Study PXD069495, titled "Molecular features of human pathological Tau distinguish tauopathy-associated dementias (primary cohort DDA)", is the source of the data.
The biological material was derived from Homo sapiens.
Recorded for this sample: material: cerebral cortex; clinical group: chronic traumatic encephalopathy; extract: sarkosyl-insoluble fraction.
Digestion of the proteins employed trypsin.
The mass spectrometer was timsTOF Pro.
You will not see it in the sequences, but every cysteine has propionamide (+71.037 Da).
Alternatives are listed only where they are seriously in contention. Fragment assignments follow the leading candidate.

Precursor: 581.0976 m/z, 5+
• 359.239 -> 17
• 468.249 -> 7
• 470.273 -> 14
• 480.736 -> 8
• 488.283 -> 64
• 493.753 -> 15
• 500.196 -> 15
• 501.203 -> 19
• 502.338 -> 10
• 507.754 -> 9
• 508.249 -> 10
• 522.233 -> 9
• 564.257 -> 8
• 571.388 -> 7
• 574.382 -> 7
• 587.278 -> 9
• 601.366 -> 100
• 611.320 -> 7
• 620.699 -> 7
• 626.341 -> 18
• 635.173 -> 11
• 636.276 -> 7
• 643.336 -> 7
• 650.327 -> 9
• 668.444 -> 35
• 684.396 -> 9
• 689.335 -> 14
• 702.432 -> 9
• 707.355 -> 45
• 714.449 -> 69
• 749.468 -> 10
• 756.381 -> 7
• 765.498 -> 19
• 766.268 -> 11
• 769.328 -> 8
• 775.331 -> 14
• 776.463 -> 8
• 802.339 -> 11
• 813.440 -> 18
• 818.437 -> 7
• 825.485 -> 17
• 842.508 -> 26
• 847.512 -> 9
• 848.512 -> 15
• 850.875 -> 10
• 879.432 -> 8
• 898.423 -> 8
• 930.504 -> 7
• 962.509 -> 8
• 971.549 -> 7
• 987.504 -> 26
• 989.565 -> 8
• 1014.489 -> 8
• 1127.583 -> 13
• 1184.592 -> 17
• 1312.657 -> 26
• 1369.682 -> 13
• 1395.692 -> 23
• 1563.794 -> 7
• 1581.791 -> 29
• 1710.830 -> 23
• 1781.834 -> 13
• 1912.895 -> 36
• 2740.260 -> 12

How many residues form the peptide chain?
25 residues in total.

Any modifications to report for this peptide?
None to report.

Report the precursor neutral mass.
2900.452 Da; that is (m/z − 1.00728) times 5.

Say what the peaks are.
359.239 y3 +IAR | 488.283 y4 +E | 601.366 y5 +L | 714.449 y6 +L | 842.508 y7 +Q | 989.565 y8 +F | 1014.489 b8 | 507.754 b8^2+ | 1127.583 b9 +I | 1184.592 b10 +G | 1312.657 b11 +Q | 707.355 b12^2+ +T | 1581.791 b14 +PA | 1710.830 b15 +E | 1912.895 b17 +SD | 470.273 y4-H2O | 825.485 y7-NH3 | 879.432 y16-NH3^2+ | 1395.692 b12-H2O | 1563.794 b14-H2O | 500.196 int PAESD

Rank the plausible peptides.
IVEFHHNHIGQTPAESDFQLLEIAR
Match probability: 99%
Other candidates: none

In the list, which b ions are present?
b8, b9, b10, b11, b12, b14, b15 and b17.

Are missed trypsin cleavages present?
No missed cleavages.

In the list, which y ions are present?
y3, y4, y5, y6, y7 and y8.